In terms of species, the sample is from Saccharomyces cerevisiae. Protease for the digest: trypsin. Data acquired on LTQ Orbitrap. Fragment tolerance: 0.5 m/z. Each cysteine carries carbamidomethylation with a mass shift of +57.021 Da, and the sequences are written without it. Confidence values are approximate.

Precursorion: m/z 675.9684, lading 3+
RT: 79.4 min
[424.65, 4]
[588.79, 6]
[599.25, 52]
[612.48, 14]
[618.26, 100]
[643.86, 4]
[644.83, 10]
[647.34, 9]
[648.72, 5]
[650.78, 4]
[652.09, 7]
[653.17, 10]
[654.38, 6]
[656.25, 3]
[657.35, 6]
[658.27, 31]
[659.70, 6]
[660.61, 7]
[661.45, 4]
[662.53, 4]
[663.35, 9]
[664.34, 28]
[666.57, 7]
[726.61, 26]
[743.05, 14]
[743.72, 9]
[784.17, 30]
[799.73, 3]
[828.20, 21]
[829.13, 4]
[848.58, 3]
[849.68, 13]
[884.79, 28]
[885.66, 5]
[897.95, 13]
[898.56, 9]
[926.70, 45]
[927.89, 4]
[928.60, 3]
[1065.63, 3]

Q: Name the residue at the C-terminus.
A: Arginine, i.e. R.

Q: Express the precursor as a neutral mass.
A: 2024.883 Da, where the mass equals 3 times (m/z − 1.00728).

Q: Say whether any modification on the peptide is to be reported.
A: Modifications to report: none.

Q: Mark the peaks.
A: y6 at 848.58, y6++ at 424.65, y9++ at 588.79, y10++ at 653.17, y11++ at 726.61, y12++ at 784.17, y13++ at 849.68, y14++ at 897.95, y14+++ at 599.25, y15+++ at 618.26, y16+++ at 647.34, b12++ at 658.27, y15++ or b16++ at 926.70

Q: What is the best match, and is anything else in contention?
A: SSGPMDFQNTIHNMQYR (confidence 0.99)

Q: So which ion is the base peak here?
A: m/z 618.26 is identified as y15+++, representing the last 15 residues (GPMDFQNTIHNMQYR), charge 3+.

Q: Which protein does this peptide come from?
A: Inhibitor of glycogen debranching 1 (IGD1, P43598), residues 95 to 111.

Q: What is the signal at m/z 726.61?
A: The m/z 726.61 peak is y11++, meaning the last 11 residues (FQNTIHNMQYR), charge 2+.

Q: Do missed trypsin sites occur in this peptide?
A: Missed cleavages: none.